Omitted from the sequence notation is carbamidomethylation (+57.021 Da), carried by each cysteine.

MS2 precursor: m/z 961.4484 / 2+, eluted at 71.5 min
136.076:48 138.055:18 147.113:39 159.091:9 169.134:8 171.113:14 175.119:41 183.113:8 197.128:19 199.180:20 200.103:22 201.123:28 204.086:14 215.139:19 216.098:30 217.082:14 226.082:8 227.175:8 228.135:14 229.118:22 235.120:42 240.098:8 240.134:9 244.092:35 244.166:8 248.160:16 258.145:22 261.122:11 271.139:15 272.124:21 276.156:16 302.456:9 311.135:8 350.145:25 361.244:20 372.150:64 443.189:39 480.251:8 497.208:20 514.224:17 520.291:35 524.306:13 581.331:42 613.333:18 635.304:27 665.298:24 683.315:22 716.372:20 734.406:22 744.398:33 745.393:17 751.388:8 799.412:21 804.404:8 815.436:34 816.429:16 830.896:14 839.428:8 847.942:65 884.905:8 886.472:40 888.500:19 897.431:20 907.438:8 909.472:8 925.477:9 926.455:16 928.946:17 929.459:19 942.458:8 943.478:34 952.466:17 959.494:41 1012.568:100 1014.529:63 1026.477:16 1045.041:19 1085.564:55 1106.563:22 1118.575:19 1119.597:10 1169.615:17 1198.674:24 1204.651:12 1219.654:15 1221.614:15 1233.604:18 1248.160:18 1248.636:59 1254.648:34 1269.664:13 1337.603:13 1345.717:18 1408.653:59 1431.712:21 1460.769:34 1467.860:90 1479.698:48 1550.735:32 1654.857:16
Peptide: NEQAACYAAQAYGYLTK
Certainty: 90%
Chemical formula: C84H124N22O28S
Monoisotopic mass: 1920.8676 Da
Protein: 2-hydroxyacyl-CoA lyase (100123260, A0A7M7G927)
Residues: 49-65
Assigned peaks:
| m/z | ion |
|---|---|
| 136.076 | Imm-Y |
| 147.113 | y1 |
| 216.098 | a2 |
| 226.082 | b2-H2O |
| 244.092 | b2 |
| 248.160 | y2 |
| 271.139 | int(QAA) |
| 361.244 | y3 |
| 372.150 | b3 |
| 443.189 | b4 |
| 497.208 | b5-NH3 |
| 514.224 | b5 |
| 524.306 | y4 |
| 581.331 | y5 |
| 744.398 | y6 |
| 815.436 | y7 |
| 830.896 | y15-H2O²⁺ |
| 925.477 | y8-H2O |
| 926.455 | y8-NH3 |
| 943.478 | y8 |
| 1014.529 | y9 |
| 1085.564 | y10 |
| 1248.636 | y11 |
| 1408.653 | y12 |
| 1479.698 | y13 |
| 1550.735 | y14 |

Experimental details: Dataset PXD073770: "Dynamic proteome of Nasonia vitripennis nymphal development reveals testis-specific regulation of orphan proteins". Species of origin: Nasonia vitripennis. The protein sample was treated with trypsin for digestion. Acquired on Q Exactive HF.